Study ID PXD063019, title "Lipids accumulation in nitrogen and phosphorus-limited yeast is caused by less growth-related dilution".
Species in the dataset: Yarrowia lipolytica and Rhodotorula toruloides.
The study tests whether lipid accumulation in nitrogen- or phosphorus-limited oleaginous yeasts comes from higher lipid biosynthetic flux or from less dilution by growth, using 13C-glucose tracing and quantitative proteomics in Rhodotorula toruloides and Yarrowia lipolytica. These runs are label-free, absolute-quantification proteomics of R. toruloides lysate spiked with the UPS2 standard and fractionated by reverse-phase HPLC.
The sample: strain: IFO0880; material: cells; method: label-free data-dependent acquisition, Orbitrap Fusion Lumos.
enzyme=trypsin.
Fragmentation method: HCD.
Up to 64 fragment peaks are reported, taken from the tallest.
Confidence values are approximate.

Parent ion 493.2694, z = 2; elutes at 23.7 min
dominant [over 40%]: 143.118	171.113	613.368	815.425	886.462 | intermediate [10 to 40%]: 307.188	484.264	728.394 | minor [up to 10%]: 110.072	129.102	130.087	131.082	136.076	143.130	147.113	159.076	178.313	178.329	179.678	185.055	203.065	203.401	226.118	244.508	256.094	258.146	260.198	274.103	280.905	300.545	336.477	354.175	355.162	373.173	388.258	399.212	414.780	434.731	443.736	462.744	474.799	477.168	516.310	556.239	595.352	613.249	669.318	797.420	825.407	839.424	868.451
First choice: VASDPQGALK
ID confidence: very high, 99%
Elemental formula: C42H72N12O15 | Precursor error: +0.2 ppm | Share of listed intensity explained: 91% | Backbone bonds with an ion: 8 of 9 | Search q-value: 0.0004 | Neutral mass: 984.524 Da | Residues whose order the peaks leave open: G7-A8
Matched peaks:
129.102,y1-H2O
130.087,y1-NH3
131.082,AS-CO internal
143.118,a2
147.113,y1
159.076,AS internal
171.113,b2
185.055,SD-H2O internal
203.065,SD internal
226.118,PQ internal
256.094,ASD-H2O internal
258.146,b3
260.198,y2
274.103,ASD internal
307.188,y6++
354.175,PQGA internal
355.162,b4-H2O
373.173,b4
388.258,y4
399.212,y8-H2O++
434.731,y9-H2O++
443.736,y9++
484.264,p-H2O++
516.310,y5
613.368,y6
728.394,y7
797.420,y8-H2O
815.425,y8
839.424,b9
868.451,y9-H2O
886.462,y9